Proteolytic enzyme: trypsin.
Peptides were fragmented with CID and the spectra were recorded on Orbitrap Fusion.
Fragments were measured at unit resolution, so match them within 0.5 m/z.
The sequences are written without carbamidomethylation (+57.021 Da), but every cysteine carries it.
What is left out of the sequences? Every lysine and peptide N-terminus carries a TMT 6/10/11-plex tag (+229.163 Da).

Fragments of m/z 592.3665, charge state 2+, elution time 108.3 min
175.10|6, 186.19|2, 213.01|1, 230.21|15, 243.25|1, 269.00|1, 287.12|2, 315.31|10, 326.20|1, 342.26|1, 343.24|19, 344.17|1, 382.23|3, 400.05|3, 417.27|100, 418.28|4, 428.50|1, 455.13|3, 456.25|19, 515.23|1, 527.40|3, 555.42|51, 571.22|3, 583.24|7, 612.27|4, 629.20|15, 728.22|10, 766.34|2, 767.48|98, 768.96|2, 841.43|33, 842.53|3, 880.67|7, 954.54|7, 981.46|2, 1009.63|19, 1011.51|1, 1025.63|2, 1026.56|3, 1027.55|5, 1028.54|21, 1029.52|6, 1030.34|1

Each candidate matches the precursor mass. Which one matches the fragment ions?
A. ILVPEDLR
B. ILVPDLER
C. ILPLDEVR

B
The b and y ions that match come to 9 for A, 12 for B and 6 for C.

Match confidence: 0.99
Peaks accounted for: y1 = 175.10 | a1 or y5(2+) = 315.31 | b1 = 343.24 | y3 = 417.27 | y3+i = 418.28 | b2 = 456.25 | a3 = 527.40 | b3 = 555.42 | y5-NH3 = 612.27 | y5 = 629.20 | y6 = 728.22 | b5 = 767.48 | y7 = 841.43 | y7+i = 842.53 | b6 = 880.67 | b7 = 1009.63